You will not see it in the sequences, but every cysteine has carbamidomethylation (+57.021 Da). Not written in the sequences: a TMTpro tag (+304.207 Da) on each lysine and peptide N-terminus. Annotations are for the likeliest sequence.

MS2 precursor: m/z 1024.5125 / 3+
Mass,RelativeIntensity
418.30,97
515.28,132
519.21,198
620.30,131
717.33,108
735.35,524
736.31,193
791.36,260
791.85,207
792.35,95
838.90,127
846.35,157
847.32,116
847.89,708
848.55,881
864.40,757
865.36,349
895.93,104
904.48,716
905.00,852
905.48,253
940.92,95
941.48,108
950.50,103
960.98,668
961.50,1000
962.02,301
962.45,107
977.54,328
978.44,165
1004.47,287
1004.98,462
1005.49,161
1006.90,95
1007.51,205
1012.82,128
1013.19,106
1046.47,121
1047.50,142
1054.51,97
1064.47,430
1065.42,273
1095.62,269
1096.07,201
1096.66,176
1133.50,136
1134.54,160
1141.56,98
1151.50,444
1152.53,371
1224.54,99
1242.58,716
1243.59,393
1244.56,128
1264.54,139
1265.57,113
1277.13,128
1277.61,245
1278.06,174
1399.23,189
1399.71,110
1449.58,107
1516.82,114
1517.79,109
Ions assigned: [(519.21, "y4"), (620.30, "y5 +T"), (735.35, "y6 +D"), (864.40, "y7 +E"), (977.54, "y8 +L"), (1064.47, "y9 +S"), (1151.50, "y10 +S"), (1264.54, "y11 +I"), (418.30, "b1 +I"), (1054.51, "b7"), (1141.56, "b8 +S"), (1242.58, "b9 +T"), (791.36, "b12^2 +PEL"), (847.89, "b13^2 +L"), (904.48, "b14^2 +L"), (961.50, "b15^2 +I"), (1004.98, "b16^2 +S"), (1277.61, "b21^2"), (717.33, "y6-H2O"), (846.35, "y7-H2O"), (1046.47, "y9-H2O"), (1047.50, "y9-NH3"), (1133.50, "y10-H2O"), (1134.54, "y10-NH3"), (1224.54, "b9-H2O"), (838.90, "b13-H2O^2"), (1095.62, "b18-H2O^2"), (736.31, "y6 13C"), (865.36, "y7 13C"), (978.44, "y8 13C"), (1065.42, "y9 13C"), (1152.53, "y10 13C"), (1243.59, "b9 13C"), (1265.57, "y11 13C")]
Matches: {"ISGESM(+15.99)ESTPELLLISSLEDTNETR": "99%"}
Calculated mass: 3070.5188 Da
Mass error: -1.0 ppm
Cleavages seen: 14 of 24
Protein: C-myc promoter-binding protein (DENND4A, Q7Z401)
Protein's organism: Homo sapiens

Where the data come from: organism=Homo sapiens. The protease used was trypsin. The spectra were recorded with CID fragmentation. The fragment scans are low resolution (about ±0.5 m/z).